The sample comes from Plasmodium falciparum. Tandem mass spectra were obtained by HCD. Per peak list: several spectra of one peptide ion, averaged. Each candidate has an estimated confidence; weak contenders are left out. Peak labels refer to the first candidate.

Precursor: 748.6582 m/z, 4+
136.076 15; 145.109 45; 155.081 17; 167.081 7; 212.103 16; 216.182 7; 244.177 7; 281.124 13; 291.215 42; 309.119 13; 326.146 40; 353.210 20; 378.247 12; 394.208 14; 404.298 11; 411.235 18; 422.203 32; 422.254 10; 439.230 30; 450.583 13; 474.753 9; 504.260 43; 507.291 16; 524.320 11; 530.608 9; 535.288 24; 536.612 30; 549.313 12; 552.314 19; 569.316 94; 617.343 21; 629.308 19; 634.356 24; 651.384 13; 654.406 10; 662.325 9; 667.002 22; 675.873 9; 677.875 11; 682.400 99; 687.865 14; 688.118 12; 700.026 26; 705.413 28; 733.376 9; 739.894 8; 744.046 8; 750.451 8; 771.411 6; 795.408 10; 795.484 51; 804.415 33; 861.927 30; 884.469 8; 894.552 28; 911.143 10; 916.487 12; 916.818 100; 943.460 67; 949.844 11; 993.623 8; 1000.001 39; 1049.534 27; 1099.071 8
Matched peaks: 291.215 = y1 +K[iTRAQ4plex], 378.247 = y2 +S, 549.313 = y4 +GN, 705.413 = y5 +R, 353.210 = y5++, 474.753 = y7++ +QD, 450.583 = y9+++ +K[iTRAQ4plex]E, 739.894 = y10++ +E, 804.415 = y11++ +E, 536.612 = y11+++, 861.927 = y12++ +D, 943.460 = y13++ +Y, 629.308 = y13+++, 1000.001 = y14++ +L, 667.002 = y14+++, 1049.534 = y15++ +V, 700.026 = y15+++, 1099.071 = y16++ +V, 884.469 = y21+++, 916.818 = y22+++ +P, 687.865 = y22++++, 244.177 = b1 +[iTRAQ4plex]-V, 569.316 = b5, 682.400 = b6 +I, 795.484 = b7 +L, 894.552 = b8 +V, 993.623 = b9 +V, 795.408 = y11-H2O++, 216.182 = a1, 654.406 = a6, 155.081 = int(PG), 212.103 = int(PGG), 326.146 = int(PGGN), 439.230 = int(PGGNI), 552.314 = int(PGGNIL), 136.076 = imm Y, 145.109 = intact tag, 688.118 = y22++++ isotope
Assignment: [iTRAQ4plex]-VPGGNILVVLYDEEK[iTRAQ4plex]EQDRGNSK[iTRAQ4plex] (confidence 99%)
Mods: an iTRAQ 4-plex tag on the N-terminus, an iTRAQ 4-plex tag on K15 and an iTRAQ 4-plex tag on K23
Molecular formula: C122[13C]9H215N34[15N]3O42
Calculated monoisotopic mass: 2990.6038 Da
Explained intensity: 74%
Protein match: Profilin (Pfn, Q8I2J4)
Residues: 134-156
Species: Plasmodium falciparum
Residues whose order the peaks leave open: G3-N5, K15-E16, Q17-D18, G20-N21